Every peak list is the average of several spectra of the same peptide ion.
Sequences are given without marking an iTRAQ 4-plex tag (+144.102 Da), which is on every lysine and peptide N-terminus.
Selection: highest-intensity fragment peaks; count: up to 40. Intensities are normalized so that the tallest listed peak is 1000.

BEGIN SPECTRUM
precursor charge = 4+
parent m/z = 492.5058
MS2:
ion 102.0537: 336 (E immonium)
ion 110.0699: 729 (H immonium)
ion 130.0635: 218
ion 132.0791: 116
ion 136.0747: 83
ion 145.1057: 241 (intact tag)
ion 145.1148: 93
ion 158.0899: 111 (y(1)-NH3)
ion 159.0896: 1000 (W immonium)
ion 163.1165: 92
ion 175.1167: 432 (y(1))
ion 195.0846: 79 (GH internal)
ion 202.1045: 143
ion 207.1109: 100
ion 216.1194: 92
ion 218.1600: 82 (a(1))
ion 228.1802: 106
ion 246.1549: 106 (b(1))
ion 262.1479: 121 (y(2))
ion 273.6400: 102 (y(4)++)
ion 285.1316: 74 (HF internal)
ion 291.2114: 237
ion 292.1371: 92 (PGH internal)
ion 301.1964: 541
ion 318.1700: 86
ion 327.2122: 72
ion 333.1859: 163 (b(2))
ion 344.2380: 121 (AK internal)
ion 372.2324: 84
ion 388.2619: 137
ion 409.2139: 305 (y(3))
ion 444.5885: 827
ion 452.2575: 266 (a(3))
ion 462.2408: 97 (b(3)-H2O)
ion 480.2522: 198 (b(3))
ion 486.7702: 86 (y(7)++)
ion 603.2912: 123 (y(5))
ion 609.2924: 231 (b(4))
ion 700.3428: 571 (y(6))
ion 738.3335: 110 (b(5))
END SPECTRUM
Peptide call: TSFEEWAKPGHFSR
Certainty: firm
Could also be: none
Modifications: only the fixed ones | Molecular formula: C85[13C]6H131N23[15N]2O24 | Share of listed intensity explained: 66% | Taxon: Arabidopsis thaliana

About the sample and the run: Taxon: Arabidopsis thaliana. Precursor fragmentation: HCD.